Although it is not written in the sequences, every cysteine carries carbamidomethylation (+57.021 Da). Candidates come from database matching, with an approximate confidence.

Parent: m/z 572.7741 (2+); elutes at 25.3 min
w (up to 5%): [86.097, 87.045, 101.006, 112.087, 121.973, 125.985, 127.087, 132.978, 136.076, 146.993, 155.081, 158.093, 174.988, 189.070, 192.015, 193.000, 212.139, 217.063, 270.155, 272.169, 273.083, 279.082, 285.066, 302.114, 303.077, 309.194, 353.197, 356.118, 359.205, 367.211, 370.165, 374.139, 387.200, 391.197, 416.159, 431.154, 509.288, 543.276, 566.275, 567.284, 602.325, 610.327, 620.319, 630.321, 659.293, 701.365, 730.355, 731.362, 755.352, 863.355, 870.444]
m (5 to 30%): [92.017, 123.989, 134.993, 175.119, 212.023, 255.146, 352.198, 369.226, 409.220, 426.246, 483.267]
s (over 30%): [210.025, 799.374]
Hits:
  TAQSM(ox)PSGPPR | 0.99
Modifications: oxidation on M5
Chemical formula: C46H77N15O17S
Monoisotopic mass: 1143.5343 Da
Matched intensity: 20%
Protein match: Receptor-type tyrosine-protein phosphatase F (Ptprf, F6S1X8)
Observed mass: 1143.534 Da
Annotation: 175.119 y1, 272.169 y2, 369.226 y3, 426.246 y4, 610.327 y6, 158.093 y1-NH3, 255.146 y2-NH3, 352.198 y3-NH3, 409.220 y4-NH3, 155.081 b2-H2O, 370.165 b4-H2O, 112.087 Imm-R-NH3

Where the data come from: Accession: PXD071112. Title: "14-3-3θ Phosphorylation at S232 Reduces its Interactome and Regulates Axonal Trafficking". Organism(s): Mus musculus. Recorded for this sample: material: cerebral cortex; genotype: Cre control; sex: female; time: 3 months of age; extract: anti-14-3-3θ immunoprecipitation. The digestion used trypsin. For these measurements the instrument was LTQ Orbitrap Velos and fragmentation was done by HCD.